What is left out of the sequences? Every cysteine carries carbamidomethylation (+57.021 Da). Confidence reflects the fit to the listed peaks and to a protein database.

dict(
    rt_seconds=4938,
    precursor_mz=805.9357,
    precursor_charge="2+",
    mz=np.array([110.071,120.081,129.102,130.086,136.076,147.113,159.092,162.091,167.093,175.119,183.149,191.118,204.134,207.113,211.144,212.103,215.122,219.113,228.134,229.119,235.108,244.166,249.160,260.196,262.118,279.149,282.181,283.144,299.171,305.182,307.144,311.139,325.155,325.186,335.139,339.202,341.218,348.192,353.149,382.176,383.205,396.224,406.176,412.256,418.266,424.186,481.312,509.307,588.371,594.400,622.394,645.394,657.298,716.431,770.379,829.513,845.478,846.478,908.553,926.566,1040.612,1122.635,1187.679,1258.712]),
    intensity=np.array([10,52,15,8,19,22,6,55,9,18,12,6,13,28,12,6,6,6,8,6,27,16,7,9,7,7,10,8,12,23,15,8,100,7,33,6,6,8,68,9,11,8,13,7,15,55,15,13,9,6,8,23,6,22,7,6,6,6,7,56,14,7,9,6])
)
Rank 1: (+42.01)-FYAFNPLAGGLLTGK
Confidence in the match: 99%
Close rivals: none
Modified residues: acetylation on the N-terminus
Formula: C78H115N17O20
Precursor error: +4.0 ppm
Explained intensity: 80%
Precursor neutral mass: 1609.857 Da
Order taken from the database: F1-Y2, G10-L11
Annotation: F immonium = 120.081 | y1-18 = 129.102 | y1-17 = 130.086 | Y immonium = 136.076 | y1 = 147.113 | a1 = 162.091 | internal-PL-28 = 183.149 | internal-AF-28 = 191.118 | y2 = 204.134 | internal-YA-28 = 207.113 | internal-PL = 211.144 | internal-NP = 212.103 | internal-AF = 219.113 | internal-GGL = 228.134 | internal-YA = 235.108 | internal-FN = 262.118 | internal-PLA = 282.181 | internal-LAGG = 299.171 | y3 = 305.182 | a2 = 325.155 | internal-NPL = 325.186 | b2-18 = 335.139 | internal-PLAG = 339.202 | internal-GGLL = 341.218 | b2 = 353.149 | internal-YAF = 382.176 | internal-NPLA = 396.224 | b3-18 = 406.176 | y4 = 418.266 | b3 = 424.186 | internal-PLAGGL = 509.307 | y6 = 588.371 | y7 = 645.394 | y8 = 716.431 | y9 = 829.513 | y10-18 = 908.553 | y10 = 926.566 | y11 = 1040.612 | y12 = 1187.679 | y13 = 1258.712

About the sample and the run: Taxonomy: Homo sapiens. Conditions of this sample: clinical group: histologically normal; time: adult; material: liver; extract: SDS-PAGE gel protein fractionation; method: gel fractionation, LTQ Orbitrap Elite; fraction: 15. The enzyme used for digestion was trypsin. Fragmentation was done with HCD.